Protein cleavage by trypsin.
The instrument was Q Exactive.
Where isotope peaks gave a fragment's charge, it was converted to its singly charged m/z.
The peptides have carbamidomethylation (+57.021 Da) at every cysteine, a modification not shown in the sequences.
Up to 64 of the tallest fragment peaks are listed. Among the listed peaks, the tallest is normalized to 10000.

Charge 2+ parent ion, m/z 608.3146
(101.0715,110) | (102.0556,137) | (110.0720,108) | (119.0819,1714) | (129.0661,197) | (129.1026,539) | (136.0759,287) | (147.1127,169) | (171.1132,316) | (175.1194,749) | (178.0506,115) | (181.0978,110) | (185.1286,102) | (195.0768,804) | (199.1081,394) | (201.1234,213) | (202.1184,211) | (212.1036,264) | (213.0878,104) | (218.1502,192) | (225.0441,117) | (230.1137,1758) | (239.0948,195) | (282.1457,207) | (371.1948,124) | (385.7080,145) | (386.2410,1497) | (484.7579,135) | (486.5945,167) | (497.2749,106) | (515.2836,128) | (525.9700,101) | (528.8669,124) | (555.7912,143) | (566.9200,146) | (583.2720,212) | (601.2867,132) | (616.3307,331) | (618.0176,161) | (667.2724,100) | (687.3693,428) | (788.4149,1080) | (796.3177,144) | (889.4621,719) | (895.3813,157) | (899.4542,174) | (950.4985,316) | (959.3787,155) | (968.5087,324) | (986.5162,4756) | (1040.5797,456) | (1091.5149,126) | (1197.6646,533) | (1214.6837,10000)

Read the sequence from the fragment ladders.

In neutral form, the 2+ precursor at m/z 608.3146 has a mass of 1214.615 Da.

Reading the y ions from the C-terminus, with water plus a proton (19.018) as the start:
y1 147.1127: +128.0949 = K
y2 218.1502: +71.0375 = A
y4 386.2410: +168.0908 = a mass that would fit A + P
y5 515.2836: +129.0426 = E
y6 616.3307: +101.0471 = T
y7 687.3693: +71.0386 = A
y8 788.4149: +101.0456 = T
y9 889.4621: +101.0472 = T
y10 986.5162: +97.0541 = P
From: last y ion; to: whole peptide (MH+); difference: 229.11 = a mass that would fit Q + T

From these steps alone: [229.11]PTTATE[168.0908]AK.

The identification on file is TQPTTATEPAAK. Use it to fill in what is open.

229.11: TQ, 229.106 by calculation
168.0908: PA, 168.090 by calculation
Peptide mass: 1214.614 Da (calculated).

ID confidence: high, 99%
Fragment assignments: 986.5162 is y_10, 230.1137 is b_2, 386.2410 is y_4, 788.4149 is y_8, 889.4621 is y_9, 129.1026 is y_1-H2O, 687.3693 is y_7, 616.3307 is y_6, 968.5087 is y_10-H2O, 212.1036 is b_2-H2O, 201.1234 is y_2-NH3, 583.2720 is b_6-NH3, 202.1184 is a_2, 218.1502 is y_2, 147.1127 is y_1, 385.7080 is y_8-H2O(2+), 102.0556 is immonium E, 484.7579 is y_10-H2O(2+), 601.2867 is int. PTTATE, 515.2836 is y_5, 371.1948 is int. PTTA, 101.0715 is immonium Q, 497.2749 is y_5-H2O, 213.0878 is b_2-NH3